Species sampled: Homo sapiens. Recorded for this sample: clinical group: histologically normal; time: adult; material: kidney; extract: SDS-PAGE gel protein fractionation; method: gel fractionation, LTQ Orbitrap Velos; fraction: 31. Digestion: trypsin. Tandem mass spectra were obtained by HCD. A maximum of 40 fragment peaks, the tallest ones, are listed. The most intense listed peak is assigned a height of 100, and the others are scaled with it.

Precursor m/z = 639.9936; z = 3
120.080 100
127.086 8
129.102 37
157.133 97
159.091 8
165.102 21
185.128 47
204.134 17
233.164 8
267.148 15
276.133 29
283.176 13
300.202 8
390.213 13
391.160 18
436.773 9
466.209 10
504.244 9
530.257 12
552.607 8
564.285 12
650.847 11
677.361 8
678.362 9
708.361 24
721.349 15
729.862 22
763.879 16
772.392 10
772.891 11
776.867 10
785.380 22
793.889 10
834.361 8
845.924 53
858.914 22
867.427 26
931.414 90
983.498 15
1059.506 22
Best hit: (+43.01)-ALFQDIKKPAEDEWGK, 99%
Modifications: carbamylation on the N-terminus | Chemical formula: C87H132N22O27 | Mass error: -2.2 ppm | Explained intensity: 57% | Backbone bonds with an ion: 9 of 15 | Observed mass: 1916.959 Da | Stretches of unproven order: A1-L2, I6-K7, A10-E13, G15-K16
Fragment assignments: y2+ at 204.13 | y3+ at 390.21 | y7+ at 834.36 | y8+ at 931.41 | y8++ at 466.21 | y9+ at 1059.51 | y9++ at 530.26 | y11++ at 650.85 | y12++ at 708.36 | y13++ at 772.39 | y14++ at 845.92 | y14+++ at 564.29 | y1-H2O+ at 129.10 | y13-NH3++ at 763.88 | internal FQ at 276.13 | internal FQD at 391.16 | internal LFQD at 504.24 | F immonium at 120.08 | W immonium at 159.09 | y13++ M+1 at 772.89